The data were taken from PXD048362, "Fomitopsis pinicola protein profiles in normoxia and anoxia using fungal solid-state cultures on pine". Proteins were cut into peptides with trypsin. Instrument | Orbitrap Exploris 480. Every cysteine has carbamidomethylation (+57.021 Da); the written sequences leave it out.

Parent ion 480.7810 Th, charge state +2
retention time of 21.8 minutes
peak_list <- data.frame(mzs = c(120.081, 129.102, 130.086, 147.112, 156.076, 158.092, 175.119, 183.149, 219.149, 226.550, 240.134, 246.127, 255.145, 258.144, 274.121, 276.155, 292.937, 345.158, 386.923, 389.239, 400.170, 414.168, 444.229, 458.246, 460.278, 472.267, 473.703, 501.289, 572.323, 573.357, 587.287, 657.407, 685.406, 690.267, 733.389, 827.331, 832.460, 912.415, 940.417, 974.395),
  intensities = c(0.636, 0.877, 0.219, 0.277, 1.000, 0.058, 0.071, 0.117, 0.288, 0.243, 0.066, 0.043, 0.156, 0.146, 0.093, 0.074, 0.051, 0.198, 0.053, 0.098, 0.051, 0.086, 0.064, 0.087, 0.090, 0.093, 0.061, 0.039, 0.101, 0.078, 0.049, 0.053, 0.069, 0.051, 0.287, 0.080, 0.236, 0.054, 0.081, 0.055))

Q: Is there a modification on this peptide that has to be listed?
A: Nope.

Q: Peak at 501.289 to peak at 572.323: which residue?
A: The spacing of 71.034 matches alanine (A), whose residue mass is 71.037.

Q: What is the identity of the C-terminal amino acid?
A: Lysine, written K.

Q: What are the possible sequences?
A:
  KVCLALEK, probability 99%

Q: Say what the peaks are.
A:
147.112 y1
276.155 y2
389.239 y3
460.278 y4
573.357 y5
733.389 y6
832.460 y7
501.289 b4
572.323 b5
685.406 b6
129.102 y1-H2O
130.086 y1-NH3
258.144 y2-H2O
657.407 a6
472.267 parent-NH3++
345.158 internal CLA
444.229 internal VCLA
458.246 internal CLAL

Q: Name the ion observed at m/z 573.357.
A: The annotation at m/z 573.357 is y5, which stands for the last 5 residues (LALEK), charge 1+.

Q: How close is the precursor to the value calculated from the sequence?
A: Using the theoretical m/z of 480.7810, one obtains an error of +0.1 ppm.

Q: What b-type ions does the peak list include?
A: b4, b5 and b6.